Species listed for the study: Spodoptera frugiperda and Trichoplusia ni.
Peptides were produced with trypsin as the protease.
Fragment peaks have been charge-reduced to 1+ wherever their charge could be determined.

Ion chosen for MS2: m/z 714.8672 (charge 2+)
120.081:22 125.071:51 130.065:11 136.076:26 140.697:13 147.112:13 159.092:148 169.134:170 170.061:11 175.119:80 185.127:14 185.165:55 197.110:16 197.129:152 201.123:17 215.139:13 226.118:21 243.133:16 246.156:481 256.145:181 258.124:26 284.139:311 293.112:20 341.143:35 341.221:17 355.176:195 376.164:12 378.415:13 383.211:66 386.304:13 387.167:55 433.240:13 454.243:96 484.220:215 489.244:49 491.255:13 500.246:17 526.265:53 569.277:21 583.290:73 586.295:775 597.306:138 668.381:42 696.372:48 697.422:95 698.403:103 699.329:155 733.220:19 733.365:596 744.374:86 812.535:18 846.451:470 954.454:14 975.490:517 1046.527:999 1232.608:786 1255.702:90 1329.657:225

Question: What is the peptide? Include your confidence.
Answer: {"VPWAELFPGADAR": "99%"}

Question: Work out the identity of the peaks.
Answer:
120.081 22 immonium F
125.071 51 unknown
130.065 11 unknown
136.076 26 unknown
140.697 13 unknown
147.112 13 unknown
159.092 148 immonium W
169.134 170 a2+
170.061 11 unknown
175.119 80 y1+
185.127 14 unknown
185.165 55 unknown
197.110 16 unknown
197.129 152 b2+
201.123 17 unknown
215.139 13 int. EL-CO
226.118 21 int. PGA
243.133 16 int. EL
246.156 481 y2+
256.145 181 int. PW-CO
258.124 26 int. WA
284.139 311 int. PW
293.112 20 unknown
341.143 35 int. PGAD
341.221 17 unknown
355.176 195 int. PWA
376.164 12 unknown
378.415 13 unknown
383.211 66 b3+
386.304 13 unknown
387.167 55 int. WAE
433.240 13 unknown
454.243 96 b4+
484.220 215 int. PWAE
489.244 49 y5+
491.255 13 unknown
500.246 17 unknown
526.265 53 unknown
569.277 21 unknown
583.290 73 b5+
586.295 775 y6+
597.306 138 int. PWAEL
668.381 42 a6+
696.372 48 b6+
697.422 95 unknown
698.403 103 unknown
699.329 155 unknown
733.220 19 unknown
733.365 596 y7+
744.374 86 int. PWAELF
812.535 18 unknown
846.451 470 y8+
954.454 14 unknown
975.490 517 y9+
1046.527 999 y10+
1232.608 786 y11+
1255.702 90 unknown
1329.657 225 y12+

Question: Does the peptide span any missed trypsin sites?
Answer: No, none.

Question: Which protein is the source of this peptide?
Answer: Mitogen-activated protein kinase (LOC113491757, A0A7E5V8W5, Trichoplusia ni), residues 276 to 288.

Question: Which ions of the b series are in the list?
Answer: b2, b3, b4, b5 and b6.

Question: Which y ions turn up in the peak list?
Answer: y1, y2, y5, y6, y7, y8, y9, y10, y11 and y12.